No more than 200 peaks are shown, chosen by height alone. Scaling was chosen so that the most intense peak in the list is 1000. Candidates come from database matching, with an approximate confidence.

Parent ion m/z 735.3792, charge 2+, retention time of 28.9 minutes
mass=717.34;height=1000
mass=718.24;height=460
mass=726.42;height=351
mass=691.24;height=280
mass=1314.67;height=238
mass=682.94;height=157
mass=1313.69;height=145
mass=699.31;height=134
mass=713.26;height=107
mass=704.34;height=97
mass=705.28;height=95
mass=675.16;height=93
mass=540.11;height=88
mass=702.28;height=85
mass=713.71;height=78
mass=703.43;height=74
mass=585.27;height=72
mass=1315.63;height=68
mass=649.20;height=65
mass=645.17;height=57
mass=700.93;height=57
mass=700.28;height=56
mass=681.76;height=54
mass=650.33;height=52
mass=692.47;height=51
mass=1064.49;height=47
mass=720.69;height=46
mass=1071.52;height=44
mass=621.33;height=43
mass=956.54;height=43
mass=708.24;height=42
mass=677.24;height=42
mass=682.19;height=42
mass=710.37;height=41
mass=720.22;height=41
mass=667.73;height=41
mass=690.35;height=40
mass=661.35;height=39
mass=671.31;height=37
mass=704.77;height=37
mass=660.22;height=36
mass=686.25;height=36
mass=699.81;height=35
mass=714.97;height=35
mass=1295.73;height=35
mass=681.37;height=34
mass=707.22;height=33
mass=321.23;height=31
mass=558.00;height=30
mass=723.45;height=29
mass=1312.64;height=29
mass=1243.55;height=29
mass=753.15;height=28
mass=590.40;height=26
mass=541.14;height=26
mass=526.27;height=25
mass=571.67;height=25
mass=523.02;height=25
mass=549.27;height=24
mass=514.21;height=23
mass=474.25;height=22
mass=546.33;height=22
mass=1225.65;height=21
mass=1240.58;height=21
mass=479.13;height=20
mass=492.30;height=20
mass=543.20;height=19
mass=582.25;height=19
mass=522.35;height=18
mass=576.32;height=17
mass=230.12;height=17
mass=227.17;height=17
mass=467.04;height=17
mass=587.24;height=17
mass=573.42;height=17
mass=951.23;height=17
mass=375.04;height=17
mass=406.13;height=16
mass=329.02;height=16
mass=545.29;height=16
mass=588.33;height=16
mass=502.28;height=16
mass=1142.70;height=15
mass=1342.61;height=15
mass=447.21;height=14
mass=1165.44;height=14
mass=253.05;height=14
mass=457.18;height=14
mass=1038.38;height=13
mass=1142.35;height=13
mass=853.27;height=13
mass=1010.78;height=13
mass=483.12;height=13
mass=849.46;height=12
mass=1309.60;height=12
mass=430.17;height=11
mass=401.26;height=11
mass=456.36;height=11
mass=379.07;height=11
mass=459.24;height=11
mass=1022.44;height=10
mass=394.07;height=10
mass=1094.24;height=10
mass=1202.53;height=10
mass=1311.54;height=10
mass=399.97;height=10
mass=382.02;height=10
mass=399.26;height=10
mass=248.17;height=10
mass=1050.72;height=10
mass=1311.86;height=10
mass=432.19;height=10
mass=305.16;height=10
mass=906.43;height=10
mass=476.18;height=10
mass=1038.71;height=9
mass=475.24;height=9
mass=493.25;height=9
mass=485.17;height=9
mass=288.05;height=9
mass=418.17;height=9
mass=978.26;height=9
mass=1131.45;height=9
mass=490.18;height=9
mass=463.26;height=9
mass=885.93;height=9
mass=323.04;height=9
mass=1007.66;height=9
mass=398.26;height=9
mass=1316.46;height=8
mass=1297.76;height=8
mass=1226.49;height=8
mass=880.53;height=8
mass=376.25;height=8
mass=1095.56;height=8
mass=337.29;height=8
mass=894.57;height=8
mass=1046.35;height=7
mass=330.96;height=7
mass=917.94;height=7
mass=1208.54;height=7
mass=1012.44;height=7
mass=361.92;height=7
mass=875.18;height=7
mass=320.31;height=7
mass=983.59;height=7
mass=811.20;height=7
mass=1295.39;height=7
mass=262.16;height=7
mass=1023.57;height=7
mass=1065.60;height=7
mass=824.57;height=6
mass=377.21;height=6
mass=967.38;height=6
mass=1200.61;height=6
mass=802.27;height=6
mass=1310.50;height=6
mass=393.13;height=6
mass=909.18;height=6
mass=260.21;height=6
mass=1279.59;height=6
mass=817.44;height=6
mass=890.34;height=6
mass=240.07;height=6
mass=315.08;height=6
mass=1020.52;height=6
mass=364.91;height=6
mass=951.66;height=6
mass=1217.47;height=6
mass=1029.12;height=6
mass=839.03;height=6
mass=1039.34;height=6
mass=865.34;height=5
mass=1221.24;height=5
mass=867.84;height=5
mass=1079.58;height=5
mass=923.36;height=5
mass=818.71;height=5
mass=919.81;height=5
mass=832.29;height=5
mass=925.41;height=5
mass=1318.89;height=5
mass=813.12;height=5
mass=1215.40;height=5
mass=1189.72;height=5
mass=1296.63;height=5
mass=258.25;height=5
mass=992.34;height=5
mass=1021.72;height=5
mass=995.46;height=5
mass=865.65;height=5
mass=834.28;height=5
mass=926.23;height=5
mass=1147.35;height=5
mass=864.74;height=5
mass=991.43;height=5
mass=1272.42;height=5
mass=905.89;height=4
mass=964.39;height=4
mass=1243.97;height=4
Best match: [+304.2071]-TGTGASTASGAER
Confidence: fairly high
Modified residues: a TMTpro tag on the N-terminus; Formula: C52[13C]7H101N17[15N]2O24; Backbone bonds with an ion: 5 of 12; From protein: O-methyltransferase (KY5_8024, A0A291QN97); Location: 205-217; Precursor neutral mass: 1468.744 Da
Marked peaks: 546.33 (b3-H2O), 590.40 (y6), 621.33 (b4), 691.24 (y7), 726.42 (p-H2O 2+), 1064.49 (y12), 1065.60 (y12 isotope), 1295.73 (b12), 1296.63 (b12 isotope)

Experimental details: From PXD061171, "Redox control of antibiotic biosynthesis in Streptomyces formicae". The biological source of the sample is Streptomyces formicae. Recorded for this sample: material: whole-cell biomass; medium: SFM agar; time: 5 days growth. Digestion enzyme: trypsin. MS2 spectra: CID, acquired on Orbitrap Eclipse. Fragments were measured at unit resolution, so match them within 0.5 m/z.